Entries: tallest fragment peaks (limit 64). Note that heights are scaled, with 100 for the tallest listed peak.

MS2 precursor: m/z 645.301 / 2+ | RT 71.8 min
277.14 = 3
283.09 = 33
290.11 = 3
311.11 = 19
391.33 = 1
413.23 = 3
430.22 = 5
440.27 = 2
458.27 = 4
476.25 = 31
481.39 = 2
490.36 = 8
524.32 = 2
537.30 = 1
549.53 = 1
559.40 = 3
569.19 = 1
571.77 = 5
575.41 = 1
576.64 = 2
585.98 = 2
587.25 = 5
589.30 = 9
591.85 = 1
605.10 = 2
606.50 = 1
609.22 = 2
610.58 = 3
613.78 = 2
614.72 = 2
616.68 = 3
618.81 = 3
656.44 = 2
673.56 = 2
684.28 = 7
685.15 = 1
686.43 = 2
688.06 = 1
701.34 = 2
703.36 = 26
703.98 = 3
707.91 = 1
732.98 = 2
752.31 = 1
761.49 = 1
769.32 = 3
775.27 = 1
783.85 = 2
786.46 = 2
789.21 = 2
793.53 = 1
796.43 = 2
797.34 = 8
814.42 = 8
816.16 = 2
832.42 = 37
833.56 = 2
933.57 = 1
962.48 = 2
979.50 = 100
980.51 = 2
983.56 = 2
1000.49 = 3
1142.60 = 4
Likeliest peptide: FYFENLWS(fo)R
Assignment confidence: 90%
Lower-ranked matches: none
Mods: formylation on S8
Theoretical neutral mass: 1288.5877 Da
Backbone bonds with an ion: 7 of 8
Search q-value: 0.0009
Neutral mass: 1288.587 Da
Peak annotations: 979.50 y7, 832.42 y6, 283.09 a2, 476.25 y3, 703.36 y5, 311.11 b2, 589.30 y4, 490.36 y7^2, 797.34 b6-17, 684.28 b5-17, 430.22 a3, 587.25 b4, 571.77 y8^2, 1142.60 y8, 290.11 y2, 1000.49 b7, 983.56 b7-17, 980.51 y7+i, 796.43 b6-18, 786.46 a6, 833.56 y6+i, 685.15 b5-17+i

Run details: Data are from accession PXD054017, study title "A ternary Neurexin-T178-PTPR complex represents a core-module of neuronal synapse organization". Species listed for the study: Mus musculus and Rattus norvegicus. Sample details: material: brain membrane fraction; treatment: affinity purification with anti-GBRA1; method: Orbitrap Elite, CID top10. Cleavage enzyme: trypsin. Fragment tolerance: 0.5 m/z.